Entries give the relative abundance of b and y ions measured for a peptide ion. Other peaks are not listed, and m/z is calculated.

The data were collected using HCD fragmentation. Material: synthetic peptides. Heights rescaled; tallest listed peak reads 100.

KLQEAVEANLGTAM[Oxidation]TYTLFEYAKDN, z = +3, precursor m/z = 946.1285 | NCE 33
133.061	30	y1
242.186	7	b2
248.088	9	y2
370.245	14	b3
376.183	100	y3
399.721	8	b7++
447.220	65	y4
492.261	19	b9++
499.287	18	b4
548.803	16	b10++
570.325	30	b5
577.314	8	b11++
610.283	57	y5
627.838	11	b12++
669.393	51	b6
739.326	38	y6
787.398	8	b15++
798.436	38	b7
886.394	47	y7
983.516	65	b9
999.478	18	y8
1096.600	23	b10
1100.526	22	y9
1153.621	14	b11
1254.669	11	b12
1263.589	23	y10
1325.706	9	b13
1364.637	7	y11

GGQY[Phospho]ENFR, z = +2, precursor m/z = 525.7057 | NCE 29
115.050	17	b2
175.119	20	y1
243.109	14	b3
322.187	21	y2
436.230	35	y3
468.684	22	y6++
486.138	8	b4
497.195	15	y7++
565.273	46	y4
615.181	2	b5
808.303	100	y5
936.361	4	y6

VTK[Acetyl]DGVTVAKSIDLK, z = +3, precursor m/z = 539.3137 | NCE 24
147.113	4	y1
201.123	18	b2
260.197	44	y2
371.229	2	b3
387.740	2	y7++
437.274	1	y8++
486.256	3	b4
487.798	3	y9++
521.301	2	b10++
543.277	2	b5
564.817	3	b11++
565.843	11	y11++
575.340	4	y5
623.356	37	y12++
642.346	3	b6
678.872	38	b13++
703.435	3	y6
708.409	100	y13++
743.393	3	b7
758.933	67	y14++
774.472	5	y7
842.462	1	b8
873.540	2	y8
913.499	1	b9
974.588	4	y9

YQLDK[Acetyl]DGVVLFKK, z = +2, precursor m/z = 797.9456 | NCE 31
147.113	17	y1
275.208	26	y2
292.129	100	b2
405.213	11	b3
422.276	25	y3
520.240	6	b4
535.360	33	y4
538.329	8	y9++
595.843	5	y10++
634.429	18	y5
652.385	18	y11++
690.346	4	b5
716.414	2	y12++
733.497	4	y6
790.519	33	y7
805.373	5	b6
905.545	30	y8
961.463	4	b8
1060.531	4	b9
1075.651	28	y9
1173.615	5	b10
1190.678	49	y10
1303.762	79	y11

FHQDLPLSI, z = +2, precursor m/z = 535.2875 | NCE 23
132.102	25	y1
219.134	100	y2
285.135	5	b2
321.156	1	b5++
332.218	3	y3
369.682	35	b6++
413.193	17	b3
426.224	10	b7++
429.271	34	y4
469.740	39	b8++
528.220	5	b4
641.304	74	b5
738.357	9	b6
851.441	88	b7
938.473	27	b8